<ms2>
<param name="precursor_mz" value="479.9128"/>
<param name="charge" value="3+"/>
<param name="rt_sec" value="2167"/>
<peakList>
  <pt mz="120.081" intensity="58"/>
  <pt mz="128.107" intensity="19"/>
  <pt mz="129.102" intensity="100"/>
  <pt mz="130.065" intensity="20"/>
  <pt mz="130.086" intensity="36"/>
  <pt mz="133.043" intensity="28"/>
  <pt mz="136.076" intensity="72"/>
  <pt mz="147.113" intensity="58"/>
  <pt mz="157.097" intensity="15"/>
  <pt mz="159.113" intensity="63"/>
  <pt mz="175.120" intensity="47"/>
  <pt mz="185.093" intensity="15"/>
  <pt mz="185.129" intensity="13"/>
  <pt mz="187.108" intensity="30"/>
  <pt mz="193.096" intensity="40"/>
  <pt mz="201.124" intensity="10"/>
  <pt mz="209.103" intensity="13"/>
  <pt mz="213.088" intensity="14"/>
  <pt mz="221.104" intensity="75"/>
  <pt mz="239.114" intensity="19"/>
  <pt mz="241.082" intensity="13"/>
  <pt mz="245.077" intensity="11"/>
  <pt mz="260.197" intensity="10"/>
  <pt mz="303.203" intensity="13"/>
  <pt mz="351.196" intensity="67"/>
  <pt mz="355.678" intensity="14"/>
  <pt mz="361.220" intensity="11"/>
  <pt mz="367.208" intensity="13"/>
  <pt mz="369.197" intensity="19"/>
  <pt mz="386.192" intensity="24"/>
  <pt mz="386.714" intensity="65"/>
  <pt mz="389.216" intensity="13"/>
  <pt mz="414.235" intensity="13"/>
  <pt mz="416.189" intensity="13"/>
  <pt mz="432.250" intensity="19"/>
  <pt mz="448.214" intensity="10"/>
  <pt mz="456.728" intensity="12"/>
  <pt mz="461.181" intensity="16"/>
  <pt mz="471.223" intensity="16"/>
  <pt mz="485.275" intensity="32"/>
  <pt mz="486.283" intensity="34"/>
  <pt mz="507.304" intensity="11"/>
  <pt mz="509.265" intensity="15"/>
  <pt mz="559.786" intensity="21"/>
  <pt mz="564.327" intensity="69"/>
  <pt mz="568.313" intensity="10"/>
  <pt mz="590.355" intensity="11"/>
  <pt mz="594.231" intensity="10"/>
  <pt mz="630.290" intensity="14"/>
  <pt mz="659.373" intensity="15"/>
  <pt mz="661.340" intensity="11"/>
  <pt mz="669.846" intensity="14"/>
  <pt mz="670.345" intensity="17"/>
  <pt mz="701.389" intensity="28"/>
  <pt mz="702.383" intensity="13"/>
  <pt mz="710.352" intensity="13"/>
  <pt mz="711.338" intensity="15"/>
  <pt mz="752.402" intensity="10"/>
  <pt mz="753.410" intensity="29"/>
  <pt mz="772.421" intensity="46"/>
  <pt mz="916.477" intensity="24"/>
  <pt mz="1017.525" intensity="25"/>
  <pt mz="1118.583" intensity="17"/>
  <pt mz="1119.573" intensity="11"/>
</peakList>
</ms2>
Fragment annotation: 129.102 is a(2), 130.086 is y(1)-17, 136.076 is imm. Y, 147.113 is y(1), 157.097 is b(2), 260.197 is y(2), 509.265 is y(8)^2, 559.786 is y(9)^2, 590.355 is y(5), 753.410 is y(6), 916.477 is y(7), 1017.525 is y(8), 1118.583 is y(9)
Sequences that fit:
#1 VGYTTYYKDSLK (99%)
Theoretical neutral mass: 1436.7187 Da
Error: -1.5 ppm
Bonds covered: 8 of 11
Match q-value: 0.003
Precursor neutral mass: 1436.717 Da
Termini: one end was not made by the enzyme

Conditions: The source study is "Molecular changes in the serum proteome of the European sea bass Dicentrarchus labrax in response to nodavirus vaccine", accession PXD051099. Source species: Dicentrarchus labrax. Digestion enzyme: trypsin. The mass spectrometer used for acquisition was Orbitrap Exploris 480.